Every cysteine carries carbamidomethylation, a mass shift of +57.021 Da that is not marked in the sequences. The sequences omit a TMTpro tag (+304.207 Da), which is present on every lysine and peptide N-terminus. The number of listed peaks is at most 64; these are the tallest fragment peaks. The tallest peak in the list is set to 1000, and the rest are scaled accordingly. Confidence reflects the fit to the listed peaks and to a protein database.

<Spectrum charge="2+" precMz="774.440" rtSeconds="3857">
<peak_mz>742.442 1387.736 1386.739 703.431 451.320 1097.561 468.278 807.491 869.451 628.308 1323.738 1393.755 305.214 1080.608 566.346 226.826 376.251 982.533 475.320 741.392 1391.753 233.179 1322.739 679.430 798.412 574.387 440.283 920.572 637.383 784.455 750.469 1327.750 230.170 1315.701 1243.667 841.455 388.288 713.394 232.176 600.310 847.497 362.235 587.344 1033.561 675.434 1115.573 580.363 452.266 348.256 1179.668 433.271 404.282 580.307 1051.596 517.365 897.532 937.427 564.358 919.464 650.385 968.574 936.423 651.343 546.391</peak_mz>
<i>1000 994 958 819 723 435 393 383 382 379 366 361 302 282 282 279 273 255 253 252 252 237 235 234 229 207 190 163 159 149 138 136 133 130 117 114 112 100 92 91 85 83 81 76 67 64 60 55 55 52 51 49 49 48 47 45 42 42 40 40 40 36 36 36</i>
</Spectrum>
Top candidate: YCLGAIDK
Estimated probability: 75%
Competing matches: YCLGALDK, 20%
I/L variants: identical fragment masses.
Precursor neutral mass: 1546.865 Da
Identified fragments (first sequence): 451.320 (y1); 566.346 (y2); 679.430 (y3); 750.469 (y4); 807.491 (y5); 920.572 (y6); 1080.608 (y7); 468.278 (b1); 628.308 (b2); 741.392 (b3); 798.412 (b4); 869.451 (b5); 982.533 (b6); 1097.561 (b7); 440.283 (a1); 600.310 (a2); 713.394 (a3); 841.455 (a5); 305.214 (intact tag)

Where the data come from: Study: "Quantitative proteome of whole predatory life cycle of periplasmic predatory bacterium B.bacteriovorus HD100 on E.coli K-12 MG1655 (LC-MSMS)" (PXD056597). Organism(s): Bdellovibrio bacteriovorus HD100. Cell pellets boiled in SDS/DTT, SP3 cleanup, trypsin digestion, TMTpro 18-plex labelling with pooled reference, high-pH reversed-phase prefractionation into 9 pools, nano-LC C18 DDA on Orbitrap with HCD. Experimental condition: strain: HD100 and K-12 MG1655; material: cell pellet; genotype: wild type; medium: Ca/HEPES buffer. Digestion was done with trypsin. Instrument for these spectra: Orbitrap Fusion Lumos.